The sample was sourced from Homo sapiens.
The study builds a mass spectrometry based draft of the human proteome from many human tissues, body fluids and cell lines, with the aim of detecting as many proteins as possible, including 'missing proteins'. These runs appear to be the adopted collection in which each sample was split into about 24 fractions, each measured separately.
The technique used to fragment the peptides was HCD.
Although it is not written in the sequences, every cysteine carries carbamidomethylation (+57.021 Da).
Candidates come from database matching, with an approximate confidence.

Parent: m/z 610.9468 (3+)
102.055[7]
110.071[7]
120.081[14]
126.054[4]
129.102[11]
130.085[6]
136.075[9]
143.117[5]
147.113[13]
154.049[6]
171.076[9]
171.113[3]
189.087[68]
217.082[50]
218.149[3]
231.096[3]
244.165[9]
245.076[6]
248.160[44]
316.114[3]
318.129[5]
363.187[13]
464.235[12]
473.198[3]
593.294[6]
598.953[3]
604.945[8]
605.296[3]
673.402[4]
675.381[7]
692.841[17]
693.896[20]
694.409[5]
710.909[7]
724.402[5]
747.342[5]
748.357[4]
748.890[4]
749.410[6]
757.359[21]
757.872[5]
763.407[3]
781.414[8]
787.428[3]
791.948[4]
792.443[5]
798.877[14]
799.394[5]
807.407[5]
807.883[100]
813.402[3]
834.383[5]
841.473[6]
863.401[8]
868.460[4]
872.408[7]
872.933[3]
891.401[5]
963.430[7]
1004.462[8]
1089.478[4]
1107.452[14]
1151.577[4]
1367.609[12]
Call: SETESRGSESGIFTN[+0.9840]TK
Confidence: 99%
Theoretical neutral mass: 1829.8279 Da
Intensity explained: 70%
Bonds covered: 10 of 16
Protein match: Fibrinogen alpha chain (FGA, P02671)
Residues: 542-558
Protein's organism: Homo sapiens
Order not shown by the fragments: S5-S10, I12-F13
Interpreted peaks:
Imm-E 102.055
Imm-F 120.081
y1-H2O 129.102
y1-NH3 130.085
int GI-CO 143.117
y1 147.113
int GI 171.113
a2 189.087
b2 217.082
int ET 231.096
y2 248.160
b3 318.129
y3 363.187
y4 464.235
b9-H2O++ 473.198
y5-H2O 593.294
precursor-H2O+++ 604.945
y13++ 692.841
y14-H2O++ 748.357
y14++ 757.359
y7 781.414
y15-H2O++ 798.877
y15++ 807.883
y16-H2O++ 863.401
y16++ 872.408
b11 1107.452
b13 1367.609